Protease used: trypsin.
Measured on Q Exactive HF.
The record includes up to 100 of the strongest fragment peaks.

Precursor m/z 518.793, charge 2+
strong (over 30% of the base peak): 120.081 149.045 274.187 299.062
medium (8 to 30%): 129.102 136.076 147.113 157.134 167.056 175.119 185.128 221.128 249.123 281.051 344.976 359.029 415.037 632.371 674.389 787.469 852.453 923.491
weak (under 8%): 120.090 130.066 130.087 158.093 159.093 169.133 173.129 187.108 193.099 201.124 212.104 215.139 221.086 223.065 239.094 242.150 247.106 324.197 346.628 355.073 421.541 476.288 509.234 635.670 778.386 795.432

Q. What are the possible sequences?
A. IAGYGVTVTR
Conf.: 99%
Alternative assignments: -

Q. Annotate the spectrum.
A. y8 852.453 | y9 923.491 | immonium Y 136.076 | b2 185.128 | y1 175.119 | y6 632.371 | a2 157.134 | b3 242.150 | y4 476.288 | y7 795.432 | y1-NH3 158.093